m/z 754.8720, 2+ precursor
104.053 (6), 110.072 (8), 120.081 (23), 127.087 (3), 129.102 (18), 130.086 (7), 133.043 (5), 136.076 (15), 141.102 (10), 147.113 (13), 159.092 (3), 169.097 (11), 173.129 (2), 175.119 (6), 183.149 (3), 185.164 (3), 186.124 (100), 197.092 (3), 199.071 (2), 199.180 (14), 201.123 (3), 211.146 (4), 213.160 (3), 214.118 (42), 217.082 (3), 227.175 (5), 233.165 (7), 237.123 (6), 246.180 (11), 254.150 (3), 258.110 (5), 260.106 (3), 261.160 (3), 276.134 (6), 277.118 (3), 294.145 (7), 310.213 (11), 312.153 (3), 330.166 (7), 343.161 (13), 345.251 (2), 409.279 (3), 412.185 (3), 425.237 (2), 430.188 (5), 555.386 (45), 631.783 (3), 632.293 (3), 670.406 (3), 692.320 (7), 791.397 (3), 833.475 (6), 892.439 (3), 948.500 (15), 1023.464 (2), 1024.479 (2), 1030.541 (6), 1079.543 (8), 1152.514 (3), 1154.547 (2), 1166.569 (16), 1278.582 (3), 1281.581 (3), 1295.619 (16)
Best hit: NVESMDYDPLVVK (confidence 0.99)
PTMs: none; Formula: C66H105N15O23S; Error: +4.4 ppm; Species: Homo sapiens; Observed mass: 1507.729 Da; Order not shown by the fragments: N1-V2, P9-L10
Peak labels:
104.053 6 imm M
110.072 8 n/a
120.081 23 n/a
127.087 3 n/a
129.102 18 y1-H2O
130.086 7 y1-NH3
133.043 5 n/a
136.076 15 imm Y
141.102 10 n/a
147.113 13 y1
159.092 3 n/a
169.097 11 n/a
173.129 2 n/a
175.119 6 n/a
183.149 3 int PL-CO
185.164 3 int LV-CO
186.124 100 a2
197.092 3 b2-NH3
199.071 2 int ES-H2O
199.180 14 n/a
201.123 3 n/a
211.146 4 int PL
213.160 3 int LV
214.118 42 b2
217.082 3 int ES
227.175 5 n/a
233.165 7 n/a
237.123 6 n/a
246.180 11 y2
254.150 3 n/a
258.110 5 n/a
260.106 3 n/a
261.160 3 n/a
276.134 6 n/a
277.118 3 n/a
294.145 7 n/a
310.213 11 int PLV
312.153 3 n/a
330.166 7 n/a
343.161 13 b3
345.251 2 y3
409.279 3 int PLVV
412.185 3 b4-H2O
425.237 2 int DPLV
430.188 5 b4
555.386 45 y5
631.783 3 n/a
632.293 3 n/a
670.406 3 y6
692.320 7 n/a
791.397 3 n/a
833.475 6 y7
892.439 3 n/a
948.500 15 y8
1023.464 2 n/a
1024.479 2 n/a
1030.541 6 n/a
1079.543 8 y9
1152.514 3 n/a
1154.547 2 n/a
1166.569 16 y10
1278.582 3 y11-NH3
1281.581 3 n/a
1295.619 16 y11

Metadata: The origin of the sample is Homo sapiens. Fragmentation mode: HCD.